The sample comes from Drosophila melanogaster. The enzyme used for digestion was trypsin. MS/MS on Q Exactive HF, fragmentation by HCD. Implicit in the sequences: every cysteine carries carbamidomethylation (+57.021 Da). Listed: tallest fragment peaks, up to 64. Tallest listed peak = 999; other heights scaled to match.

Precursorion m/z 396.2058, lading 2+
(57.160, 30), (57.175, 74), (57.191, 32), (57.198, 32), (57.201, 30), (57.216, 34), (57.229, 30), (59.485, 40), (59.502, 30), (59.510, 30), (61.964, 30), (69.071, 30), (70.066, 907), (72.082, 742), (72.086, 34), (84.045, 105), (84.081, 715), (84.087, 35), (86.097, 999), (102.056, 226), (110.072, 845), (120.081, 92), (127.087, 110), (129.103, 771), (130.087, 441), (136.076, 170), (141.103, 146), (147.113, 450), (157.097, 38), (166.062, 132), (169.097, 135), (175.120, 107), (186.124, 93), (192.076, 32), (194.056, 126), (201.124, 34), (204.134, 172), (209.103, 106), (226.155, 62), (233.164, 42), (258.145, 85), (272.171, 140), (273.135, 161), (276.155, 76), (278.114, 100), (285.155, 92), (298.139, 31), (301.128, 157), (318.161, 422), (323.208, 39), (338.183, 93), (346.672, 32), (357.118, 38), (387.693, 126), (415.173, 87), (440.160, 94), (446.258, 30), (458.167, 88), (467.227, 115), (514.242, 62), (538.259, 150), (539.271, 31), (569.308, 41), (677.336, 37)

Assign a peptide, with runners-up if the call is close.
  VGPAEYR (firm, 98%)

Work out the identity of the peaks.
y1	175.120
y2	338.183
y3	467.227
y4	538.259
y5^2	318.161
y6^2	346.672
b2	157.097
a2	129.103
a3	226.155
parent-NH3^2	387.693
internal PAE	298.139
imm(P)	70.066
imm(V)	72.082
imm(E-H2O)	84.045
imm(E)	102.056
imm(Y)	136.076

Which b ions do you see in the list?
b2.

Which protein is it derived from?
Probable aminoacyl tRNA synthase complex-interacting multifunctional protein 2 (AIMP2, Q9VUR3), residues 238 to 244 (shared; other genes: 2).

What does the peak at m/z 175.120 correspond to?
mz=175.120; ion=y1; description=the last residue (R), charge 1+

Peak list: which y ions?
y1, y2, y3, y4, y5 and y6.